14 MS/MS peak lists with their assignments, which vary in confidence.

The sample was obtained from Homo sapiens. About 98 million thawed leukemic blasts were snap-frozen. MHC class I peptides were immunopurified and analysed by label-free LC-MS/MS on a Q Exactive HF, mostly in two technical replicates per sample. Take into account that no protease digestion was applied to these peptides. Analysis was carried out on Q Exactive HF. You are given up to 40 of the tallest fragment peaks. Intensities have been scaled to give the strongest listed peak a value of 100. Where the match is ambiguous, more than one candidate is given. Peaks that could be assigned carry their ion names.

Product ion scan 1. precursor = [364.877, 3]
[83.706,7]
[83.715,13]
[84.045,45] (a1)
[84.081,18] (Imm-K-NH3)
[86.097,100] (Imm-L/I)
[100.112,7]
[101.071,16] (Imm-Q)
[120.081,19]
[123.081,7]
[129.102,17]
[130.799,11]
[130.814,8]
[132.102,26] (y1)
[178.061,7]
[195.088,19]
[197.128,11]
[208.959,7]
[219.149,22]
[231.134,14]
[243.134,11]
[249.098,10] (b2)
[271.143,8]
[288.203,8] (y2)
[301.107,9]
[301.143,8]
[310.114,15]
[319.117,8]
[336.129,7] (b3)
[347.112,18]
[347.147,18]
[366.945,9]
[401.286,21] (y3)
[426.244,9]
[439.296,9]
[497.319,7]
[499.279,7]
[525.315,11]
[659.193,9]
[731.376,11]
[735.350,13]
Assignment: (-17.03)-QHSDKIIRL
ID confidence: secure
Mods: cyclisation to pyroglutamate on the N-terminus; Intensity explained: 42%; Precursor neutral mass: 1091.609 Da

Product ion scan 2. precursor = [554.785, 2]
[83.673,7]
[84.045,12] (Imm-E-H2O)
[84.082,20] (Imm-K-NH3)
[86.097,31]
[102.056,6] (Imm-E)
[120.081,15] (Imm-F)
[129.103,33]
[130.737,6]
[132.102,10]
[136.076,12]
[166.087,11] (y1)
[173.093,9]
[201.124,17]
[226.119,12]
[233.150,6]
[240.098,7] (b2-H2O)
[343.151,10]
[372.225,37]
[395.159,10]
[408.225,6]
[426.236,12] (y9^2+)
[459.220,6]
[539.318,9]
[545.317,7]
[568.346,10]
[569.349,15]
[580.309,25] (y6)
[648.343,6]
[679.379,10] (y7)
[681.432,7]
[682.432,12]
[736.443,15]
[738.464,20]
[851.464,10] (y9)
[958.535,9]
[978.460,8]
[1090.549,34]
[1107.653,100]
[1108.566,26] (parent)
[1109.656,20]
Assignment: QEATVGKATGF
ID confidence: probable
Mods: none; Intensity explained: 24%; Precursor neutral mass: 1107.555 Da

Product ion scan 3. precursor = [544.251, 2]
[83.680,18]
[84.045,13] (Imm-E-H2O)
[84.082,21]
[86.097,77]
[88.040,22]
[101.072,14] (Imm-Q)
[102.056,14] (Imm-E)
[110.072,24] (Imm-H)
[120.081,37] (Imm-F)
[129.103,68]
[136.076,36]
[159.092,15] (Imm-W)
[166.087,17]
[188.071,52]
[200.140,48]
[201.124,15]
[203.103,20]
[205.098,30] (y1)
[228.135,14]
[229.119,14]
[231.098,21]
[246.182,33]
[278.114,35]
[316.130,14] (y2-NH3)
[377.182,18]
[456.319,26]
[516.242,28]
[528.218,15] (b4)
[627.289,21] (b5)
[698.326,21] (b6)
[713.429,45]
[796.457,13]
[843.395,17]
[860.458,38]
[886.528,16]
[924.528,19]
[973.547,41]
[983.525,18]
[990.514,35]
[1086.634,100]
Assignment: FEHNVAGQW
ID confidence: secure
Mods: none; Intensity explained: 19%; Precursor neutral mass: 1086.487 Da

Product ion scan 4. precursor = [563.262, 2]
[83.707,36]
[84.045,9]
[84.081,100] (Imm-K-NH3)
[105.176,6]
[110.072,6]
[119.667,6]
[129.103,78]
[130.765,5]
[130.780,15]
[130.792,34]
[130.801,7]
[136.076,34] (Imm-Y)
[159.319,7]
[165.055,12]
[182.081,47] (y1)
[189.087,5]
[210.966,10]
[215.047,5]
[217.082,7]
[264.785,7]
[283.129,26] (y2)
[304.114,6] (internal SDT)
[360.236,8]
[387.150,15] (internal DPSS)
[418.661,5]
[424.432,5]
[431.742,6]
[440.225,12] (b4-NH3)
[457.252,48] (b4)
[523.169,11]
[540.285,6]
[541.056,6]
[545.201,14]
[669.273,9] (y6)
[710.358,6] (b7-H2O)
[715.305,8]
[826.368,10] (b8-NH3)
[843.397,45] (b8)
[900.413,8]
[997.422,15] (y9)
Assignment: KGRDPSSDTY
ID confidence: probable
Mods: none; Intensity explained: 53%; Precursor neutral mass: 1124.509 Da

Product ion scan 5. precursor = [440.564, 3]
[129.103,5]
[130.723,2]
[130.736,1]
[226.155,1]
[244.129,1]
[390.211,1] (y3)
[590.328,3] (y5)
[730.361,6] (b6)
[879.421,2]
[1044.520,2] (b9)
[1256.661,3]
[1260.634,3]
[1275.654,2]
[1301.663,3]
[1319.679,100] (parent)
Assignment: RRSSQDSLNTR
ID confidence: probable
Mods: none; Intensity explained: 83%; Precursor neutral mass: 1318.670 Da

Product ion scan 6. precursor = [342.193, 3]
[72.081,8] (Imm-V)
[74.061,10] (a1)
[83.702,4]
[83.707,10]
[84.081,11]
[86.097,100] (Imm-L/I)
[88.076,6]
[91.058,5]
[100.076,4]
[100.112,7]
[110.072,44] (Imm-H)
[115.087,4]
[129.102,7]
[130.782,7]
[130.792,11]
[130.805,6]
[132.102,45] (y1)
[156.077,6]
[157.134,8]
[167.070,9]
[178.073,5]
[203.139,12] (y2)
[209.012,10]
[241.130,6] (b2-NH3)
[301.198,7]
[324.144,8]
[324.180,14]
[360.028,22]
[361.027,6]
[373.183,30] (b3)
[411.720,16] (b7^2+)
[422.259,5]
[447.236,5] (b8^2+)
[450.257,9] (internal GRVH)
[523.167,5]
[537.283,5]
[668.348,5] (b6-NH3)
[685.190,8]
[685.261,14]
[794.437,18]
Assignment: TRDGRVHAL
ID confidence: probable
Mods: none; Intensity explained: 56%; Precursor neutral mass: 1023.557 Da

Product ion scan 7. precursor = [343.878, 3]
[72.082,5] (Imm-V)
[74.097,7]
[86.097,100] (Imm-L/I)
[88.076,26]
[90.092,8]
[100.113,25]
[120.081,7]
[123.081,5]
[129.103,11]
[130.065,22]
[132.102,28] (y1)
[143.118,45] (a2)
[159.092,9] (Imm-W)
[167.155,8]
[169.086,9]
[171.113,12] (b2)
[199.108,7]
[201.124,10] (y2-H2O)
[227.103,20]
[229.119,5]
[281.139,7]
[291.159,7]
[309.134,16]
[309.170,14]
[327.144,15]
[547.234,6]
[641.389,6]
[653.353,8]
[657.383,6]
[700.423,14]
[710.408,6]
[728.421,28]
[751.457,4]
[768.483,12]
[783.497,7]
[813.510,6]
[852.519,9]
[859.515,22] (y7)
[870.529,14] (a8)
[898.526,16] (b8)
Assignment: GLAKRVWSL
ID confidence: favoured
Precursor neutral mass: 1028.612 Da

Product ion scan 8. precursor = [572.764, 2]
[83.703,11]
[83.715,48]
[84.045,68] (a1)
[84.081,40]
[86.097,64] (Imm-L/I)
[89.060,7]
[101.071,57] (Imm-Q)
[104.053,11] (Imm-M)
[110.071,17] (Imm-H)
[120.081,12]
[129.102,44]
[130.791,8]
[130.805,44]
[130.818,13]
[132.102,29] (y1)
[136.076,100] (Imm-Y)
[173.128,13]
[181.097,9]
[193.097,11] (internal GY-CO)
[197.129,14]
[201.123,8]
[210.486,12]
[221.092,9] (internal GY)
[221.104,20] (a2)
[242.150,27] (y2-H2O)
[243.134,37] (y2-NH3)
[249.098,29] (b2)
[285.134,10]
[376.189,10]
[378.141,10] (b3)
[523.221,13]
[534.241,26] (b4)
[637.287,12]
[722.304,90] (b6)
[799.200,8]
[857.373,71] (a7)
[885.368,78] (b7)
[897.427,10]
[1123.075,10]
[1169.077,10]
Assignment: (-17.03)-QHERMGYQL
ID confidence: secure
Mods: cyclisation to pyroglutamate on the N-terminus; Intensity explained: 67%; Precursor neutral mass: 1143.513 Da

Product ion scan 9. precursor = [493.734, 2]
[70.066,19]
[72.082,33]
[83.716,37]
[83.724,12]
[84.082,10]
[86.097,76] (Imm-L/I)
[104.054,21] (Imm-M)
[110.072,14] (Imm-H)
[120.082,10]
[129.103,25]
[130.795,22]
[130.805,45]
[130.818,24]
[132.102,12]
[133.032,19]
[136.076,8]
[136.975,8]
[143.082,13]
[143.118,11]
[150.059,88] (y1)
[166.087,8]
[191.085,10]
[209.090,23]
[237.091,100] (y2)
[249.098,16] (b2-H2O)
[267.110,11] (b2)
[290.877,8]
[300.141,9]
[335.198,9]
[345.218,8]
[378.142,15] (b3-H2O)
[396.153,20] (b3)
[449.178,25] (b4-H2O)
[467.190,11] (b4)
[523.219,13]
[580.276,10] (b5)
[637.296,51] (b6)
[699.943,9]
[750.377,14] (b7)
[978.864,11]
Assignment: EHEALGISM
ID confidence: secure
Mods: none; Intensity explained: 53%; Precursor neutral mass: 985.453 Da

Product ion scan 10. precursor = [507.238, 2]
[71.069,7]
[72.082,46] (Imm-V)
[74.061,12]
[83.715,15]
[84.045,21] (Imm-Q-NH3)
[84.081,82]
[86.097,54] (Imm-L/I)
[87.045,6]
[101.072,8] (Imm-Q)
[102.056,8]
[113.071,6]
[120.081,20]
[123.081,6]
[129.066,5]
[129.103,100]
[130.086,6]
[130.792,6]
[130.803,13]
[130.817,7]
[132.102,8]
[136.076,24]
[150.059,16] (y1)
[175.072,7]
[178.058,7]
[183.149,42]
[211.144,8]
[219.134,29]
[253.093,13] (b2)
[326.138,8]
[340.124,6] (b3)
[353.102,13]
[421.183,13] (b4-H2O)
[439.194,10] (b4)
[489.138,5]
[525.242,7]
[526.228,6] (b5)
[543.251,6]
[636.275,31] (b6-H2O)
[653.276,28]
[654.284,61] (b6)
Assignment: DHSVSQPIM
ID confidence: secure
Mods: none; Intensity explained: 37%; Precursor neutral mass: 1012.461 Da

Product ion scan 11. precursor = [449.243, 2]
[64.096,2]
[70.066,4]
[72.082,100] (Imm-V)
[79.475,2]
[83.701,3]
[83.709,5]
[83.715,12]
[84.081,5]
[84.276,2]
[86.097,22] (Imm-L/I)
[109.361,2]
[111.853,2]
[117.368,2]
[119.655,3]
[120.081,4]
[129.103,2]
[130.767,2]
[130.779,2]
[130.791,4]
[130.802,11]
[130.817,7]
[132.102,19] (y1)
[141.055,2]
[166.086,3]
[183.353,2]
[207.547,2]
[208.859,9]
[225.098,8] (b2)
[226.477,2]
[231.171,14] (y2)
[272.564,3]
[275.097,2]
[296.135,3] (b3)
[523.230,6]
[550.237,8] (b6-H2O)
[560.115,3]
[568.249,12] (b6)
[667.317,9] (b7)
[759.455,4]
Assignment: SHANSAVVL
ID confidence: secure
Mods: none; Intensity explained: 64%; Precursor neutral mass: 896.471 Da

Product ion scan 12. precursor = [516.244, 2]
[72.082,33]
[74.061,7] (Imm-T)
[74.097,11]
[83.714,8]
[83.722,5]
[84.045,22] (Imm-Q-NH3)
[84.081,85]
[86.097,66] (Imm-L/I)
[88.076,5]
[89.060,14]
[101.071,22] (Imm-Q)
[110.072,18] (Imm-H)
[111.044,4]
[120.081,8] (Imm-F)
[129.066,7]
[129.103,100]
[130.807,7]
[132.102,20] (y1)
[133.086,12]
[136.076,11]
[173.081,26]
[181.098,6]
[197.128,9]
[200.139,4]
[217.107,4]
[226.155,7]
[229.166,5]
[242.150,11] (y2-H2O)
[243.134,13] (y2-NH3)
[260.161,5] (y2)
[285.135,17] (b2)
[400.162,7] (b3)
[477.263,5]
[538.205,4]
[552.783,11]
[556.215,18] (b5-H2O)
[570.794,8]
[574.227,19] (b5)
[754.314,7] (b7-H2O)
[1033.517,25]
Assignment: FHDSSPTQI
ID confidence: secure
Mods: none; Intensity explained: 39%; Precursor neutral mass: 1030.473 Da

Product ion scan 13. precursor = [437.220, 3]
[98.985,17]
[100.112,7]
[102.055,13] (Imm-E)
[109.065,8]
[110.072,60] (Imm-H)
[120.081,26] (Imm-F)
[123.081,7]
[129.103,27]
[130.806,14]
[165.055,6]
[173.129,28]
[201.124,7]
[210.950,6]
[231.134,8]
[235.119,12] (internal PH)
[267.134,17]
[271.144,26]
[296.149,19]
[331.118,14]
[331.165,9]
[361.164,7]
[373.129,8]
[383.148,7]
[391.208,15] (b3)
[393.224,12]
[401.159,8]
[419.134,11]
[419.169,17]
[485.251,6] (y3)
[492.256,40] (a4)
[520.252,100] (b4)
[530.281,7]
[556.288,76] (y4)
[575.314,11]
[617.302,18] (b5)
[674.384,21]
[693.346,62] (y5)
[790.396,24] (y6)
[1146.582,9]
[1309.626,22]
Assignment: RFSEPHARFY
ID confidence: secure
Mods: none; Intensity explained: 55%; Precursor neutral mass: 1308.638 Da

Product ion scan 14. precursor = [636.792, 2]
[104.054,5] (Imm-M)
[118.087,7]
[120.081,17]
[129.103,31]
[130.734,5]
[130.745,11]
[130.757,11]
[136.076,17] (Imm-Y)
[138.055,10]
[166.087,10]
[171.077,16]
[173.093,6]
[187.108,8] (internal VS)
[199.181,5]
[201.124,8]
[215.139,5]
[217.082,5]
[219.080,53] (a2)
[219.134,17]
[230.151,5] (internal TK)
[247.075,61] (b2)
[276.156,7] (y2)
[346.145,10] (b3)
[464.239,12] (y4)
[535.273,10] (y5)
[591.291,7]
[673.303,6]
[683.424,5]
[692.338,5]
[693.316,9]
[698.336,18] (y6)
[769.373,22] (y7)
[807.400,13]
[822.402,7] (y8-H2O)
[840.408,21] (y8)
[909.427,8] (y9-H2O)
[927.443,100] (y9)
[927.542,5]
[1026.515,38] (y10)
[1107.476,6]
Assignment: DMVSAAYASTKE
ID confidence: secure
Mods: none; Intensity explained: 65%; Precursor neutral mass: 1271.569 Da